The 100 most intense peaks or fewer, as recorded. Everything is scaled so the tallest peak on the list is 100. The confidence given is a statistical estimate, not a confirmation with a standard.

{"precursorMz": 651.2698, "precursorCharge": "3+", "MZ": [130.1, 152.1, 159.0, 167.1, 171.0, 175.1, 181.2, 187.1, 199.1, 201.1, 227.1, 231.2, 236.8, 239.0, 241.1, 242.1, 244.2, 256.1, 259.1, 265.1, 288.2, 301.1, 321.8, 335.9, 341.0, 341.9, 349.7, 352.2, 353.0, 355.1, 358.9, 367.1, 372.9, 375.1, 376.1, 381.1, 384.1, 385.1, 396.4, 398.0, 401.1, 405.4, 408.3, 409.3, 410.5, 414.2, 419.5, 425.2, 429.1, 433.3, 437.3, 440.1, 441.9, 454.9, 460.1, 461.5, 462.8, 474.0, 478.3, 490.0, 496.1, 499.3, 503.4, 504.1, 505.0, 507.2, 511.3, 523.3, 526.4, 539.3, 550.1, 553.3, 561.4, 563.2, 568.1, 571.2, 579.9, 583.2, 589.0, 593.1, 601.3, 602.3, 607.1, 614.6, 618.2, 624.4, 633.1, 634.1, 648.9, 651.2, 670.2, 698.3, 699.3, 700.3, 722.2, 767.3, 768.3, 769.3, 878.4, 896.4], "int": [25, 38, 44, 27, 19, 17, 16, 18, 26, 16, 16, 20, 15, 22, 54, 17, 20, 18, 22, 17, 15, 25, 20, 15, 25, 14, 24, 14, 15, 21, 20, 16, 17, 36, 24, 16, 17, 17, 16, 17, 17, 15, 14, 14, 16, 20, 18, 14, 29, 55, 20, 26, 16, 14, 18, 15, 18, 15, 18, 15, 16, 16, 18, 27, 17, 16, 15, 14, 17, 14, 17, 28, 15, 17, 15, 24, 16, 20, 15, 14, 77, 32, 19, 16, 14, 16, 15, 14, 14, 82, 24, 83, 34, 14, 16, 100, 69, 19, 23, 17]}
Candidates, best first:
1) EEEPTGWEEPS[Phospho]PESIR - 99%
Calculated mass: 1950.7884 Da
Error: -0.4 ppm
Matched intensity: 22%
Backbone bonds with an ion: 7 of 15
Order not fixed by the main ion series: E3-E9, P10-S11
Assigned peaks:
159.0  immonium W
175.1  y1
241.1  b2-H2O
259.1  b2
288.2  y2
375.1  y3
433.3  y7++
504.1  y4
601.3  y5
602.3  y5 iso1
670.2  y6-H3PO4
767.3  y7-H3PO4

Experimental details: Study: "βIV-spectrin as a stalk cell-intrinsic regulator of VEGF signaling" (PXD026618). Species sampled: Mus musculus. Which instrument? Orbitrap Fusion Lumos. Low-resolution MS/MS; allow 0.5 m/z on fragment masses.